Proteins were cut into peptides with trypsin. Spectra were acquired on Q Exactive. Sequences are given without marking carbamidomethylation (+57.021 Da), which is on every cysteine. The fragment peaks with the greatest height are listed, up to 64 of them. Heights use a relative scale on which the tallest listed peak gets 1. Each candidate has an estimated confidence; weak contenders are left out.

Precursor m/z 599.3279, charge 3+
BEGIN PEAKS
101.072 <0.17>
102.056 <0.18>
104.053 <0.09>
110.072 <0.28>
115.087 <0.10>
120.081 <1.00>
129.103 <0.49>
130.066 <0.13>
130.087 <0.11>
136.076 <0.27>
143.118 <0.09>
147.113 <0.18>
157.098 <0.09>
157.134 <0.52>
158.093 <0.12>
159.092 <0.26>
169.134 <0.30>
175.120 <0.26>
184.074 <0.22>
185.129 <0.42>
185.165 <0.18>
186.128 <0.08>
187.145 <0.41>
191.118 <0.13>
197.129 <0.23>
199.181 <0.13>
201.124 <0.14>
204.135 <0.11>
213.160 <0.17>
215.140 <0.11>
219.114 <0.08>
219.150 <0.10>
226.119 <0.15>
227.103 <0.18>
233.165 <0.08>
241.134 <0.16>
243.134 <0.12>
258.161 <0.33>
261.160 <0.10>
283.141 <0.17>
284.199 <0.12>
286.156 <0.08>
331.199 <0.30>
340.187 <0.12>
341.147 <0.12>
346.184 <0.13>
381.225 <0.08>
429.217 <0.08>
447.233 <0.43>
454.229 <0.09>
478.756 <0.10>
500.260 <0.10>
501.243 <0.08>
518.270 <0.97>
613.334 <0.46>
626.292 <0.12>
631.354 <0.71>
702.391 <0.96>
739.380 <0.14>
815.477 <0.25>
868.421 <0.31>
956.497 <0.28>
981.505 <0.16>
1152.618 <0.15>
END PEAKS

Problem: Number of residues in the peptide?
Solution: Number of residues: 17.

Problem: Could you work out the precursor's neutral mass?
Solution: With 1.00728 as the proton mass, (m/z − 1.00728) × 3 = 1794.962 Da.

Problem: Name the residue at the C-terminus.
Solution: It is arginine (R).

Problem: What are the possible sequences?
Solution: WVGGPEIELIAIATNGR
Certainty: 99%

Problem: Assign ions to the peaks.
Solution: imm(E) 102.056; VG-28 internal 129.103; VG internal 157.098; IA-28 internal 157.134; y1-17 158.093; imm(W) 159.092; y1 175.120; IA internal 185.129; EI-28 internal 215.140; PE internal 227.103; EI internal 243.134; a2 258.161; b2 286.156; PEI internal 340.187; GGPE internal 341.147; y3 346.184; y4-18 429.217; y4 447.233; y5-18 500.260; y5-17 501.243; y5 518.270; b6 626.292; y6 631.354; y7 702.391; b7 739.380; y8 815.477; b8 868.421; b9 981.505

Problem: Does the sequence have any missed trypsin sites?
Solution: None were missed.

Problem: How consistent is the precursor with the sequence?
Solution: The calculated m/z comes out at 599.3282, for an error of -0.5 ppm.